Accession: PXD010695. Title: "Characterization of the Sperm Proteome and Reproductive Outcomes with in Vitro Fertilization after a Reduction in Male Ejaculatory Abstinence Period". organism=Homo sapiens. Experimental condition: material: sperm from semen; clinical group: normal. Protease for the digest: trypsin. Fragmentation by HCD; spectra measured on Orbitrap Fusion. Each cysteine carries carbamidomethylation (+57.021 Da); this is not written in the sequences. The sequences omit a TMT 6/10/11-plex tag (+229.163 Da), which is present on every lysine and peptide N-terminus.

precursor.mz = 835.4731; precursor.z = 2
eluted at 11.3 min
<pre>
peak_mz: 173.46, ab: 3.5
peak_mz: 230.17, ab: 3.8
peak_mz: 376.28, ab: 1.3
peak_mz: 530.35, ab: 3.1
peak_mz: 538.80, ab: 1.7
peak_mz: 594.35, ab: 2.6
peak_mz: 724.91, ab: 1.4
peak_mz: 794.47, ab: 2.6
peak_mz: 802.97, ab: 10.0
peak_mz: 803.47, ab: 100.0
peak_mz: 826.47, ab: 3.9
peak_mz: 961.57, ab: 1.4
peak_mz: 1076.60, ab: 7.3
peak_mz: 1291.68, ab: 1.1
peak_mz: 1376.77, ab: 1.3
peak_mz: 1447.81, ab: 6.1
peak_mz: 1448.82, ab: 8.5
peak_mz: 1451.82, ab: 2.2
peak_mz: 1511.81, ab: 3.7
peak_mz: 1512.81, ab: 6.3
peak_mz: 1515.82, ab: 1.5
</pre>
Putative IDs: {"GTSKEDAM(+15.99)K": "90%"}
Mods: oxidation on M8 | Molecular formula: C62[13C]12H127N14[15N]3O23S | Precursor mass error: -0.5 ppm | Matched intensity: 72% | Backbone bonds with an ion: 3 of 8 | Protein: Acyl-CoA-binding protein (DBI, P07108) | Residues whose order the peaks leave open: G1-E5, A7-M8
Identified fragments: 803.47 (parent-CH4SO++), 1076.60 (b6+), 826.47 (parent-H2O++), 230.17 (cleaved tag), 530.35 (y3-CH4SO+), 594.35 (y3+), 538.80 (b6++), 961.57 (b5+), 376.28 (y1+)